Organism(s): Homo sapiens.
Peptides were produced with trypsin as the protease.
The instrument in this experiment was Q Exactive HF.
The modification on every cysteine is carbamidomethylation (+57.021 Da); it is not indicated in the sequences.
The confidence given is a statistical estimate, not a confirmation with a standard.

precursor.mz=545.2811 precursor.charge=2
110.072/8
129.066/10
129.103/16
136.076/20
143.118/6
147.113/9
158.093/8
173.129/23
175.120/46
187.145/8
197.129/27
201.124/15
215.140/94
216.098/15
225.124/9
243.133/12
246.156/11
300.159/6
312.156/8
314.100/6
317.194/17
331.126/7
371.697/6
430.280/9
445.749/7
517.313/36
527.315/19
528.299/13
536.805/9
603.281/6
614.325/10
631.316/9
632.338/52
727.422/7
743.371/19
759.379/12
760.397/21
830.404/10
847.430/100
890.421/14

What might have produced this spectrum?
EISQDSLAAR (0.99)

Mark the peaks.
175.120 = y1, 246.156 = y2, 317.194 = y3, 430.280 = y4, 517.313 = y5, 632.338 = y6, 760.397 = y7, 847.430 = y8, 243.133 = b2, 158.093 = y1-17, 614.325 = y6-18, 743.371 = y7-17, 371.697 = y7-18(2+), 830.404 = y8-17, 225.124 = b2-18, 312.156 = b3-18, 215.140 = a2, 173.129 = internal IS-28, 201.124 = internal IS, 216.098 = internal SQ, 331.126 = internal SQD

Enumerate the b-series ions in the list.
b2.

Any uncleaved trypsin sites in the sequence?
No site was missed.

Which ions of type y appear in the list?
y1, y2, y3, y4, y5, y6, y7 and y8.